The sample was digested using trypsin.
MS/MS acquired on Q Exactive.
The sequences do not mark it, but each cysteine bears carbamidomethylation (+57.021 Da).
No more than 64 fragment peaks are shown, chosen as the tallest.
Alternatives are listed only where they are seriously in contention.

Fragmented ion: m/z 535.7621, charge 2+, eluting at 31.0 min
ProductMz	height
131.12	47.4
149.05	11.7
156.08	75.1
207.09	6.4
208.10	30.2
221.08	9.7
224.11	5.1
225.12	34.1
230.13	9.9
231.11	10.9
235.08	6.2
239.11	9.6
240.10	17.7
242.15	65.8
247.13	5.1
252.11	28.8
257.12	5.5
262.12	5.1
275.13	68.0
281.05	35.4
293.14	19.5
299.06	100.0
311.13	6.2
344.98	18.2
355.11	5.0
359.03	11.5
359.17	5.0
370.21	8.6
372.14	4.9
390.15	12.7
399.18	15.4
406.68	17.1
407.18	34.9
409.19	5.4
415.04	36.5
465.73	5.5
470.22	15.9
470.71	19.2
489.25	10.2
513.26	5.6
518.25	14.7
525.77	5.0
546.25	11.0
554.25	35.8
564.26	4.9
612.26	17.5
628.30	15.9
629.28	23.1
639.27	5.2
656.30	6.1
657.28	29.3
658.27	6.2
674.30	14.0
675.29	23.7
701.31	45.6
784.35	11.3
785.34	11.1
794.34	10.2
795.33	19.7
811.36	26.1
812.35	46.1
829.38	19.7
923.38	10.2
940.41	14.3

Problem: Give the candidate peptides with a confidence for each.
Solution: LQQFFNHH, probability 99%

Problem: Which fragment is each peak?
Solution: 156.08 [y1] | 225.12 [b2-NH3] | 242.15 [b2] | 275.13 [y2-H2O] | 293.14 [y2] | 370.21 [b3] | 390.15 [y3-NH3] | 399.18 [internal-FNH] | 406.68 [y6-NH3++] | 407.18 [y3] | 409.19 [internal-FFN] | 470.71 [y7-NH3++] | 546.25 [internal-FFNH] | 554.25 [y4] | 701.31 [y5] | 812.35 [y6-NH3] | 829.38 [y6] | 940.41 [y7-NH3]

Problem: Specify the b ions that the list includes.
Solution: b2 and b3.

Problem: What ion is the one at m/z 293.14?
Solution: Assignment for m/z 293.14: y2, i.e. the last 2 residues (HH), charge 1+.

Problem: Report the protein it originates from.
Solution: Myosin-2 (Myh2, G3UW82), residues 488 to 495 (shared; other genes: 7).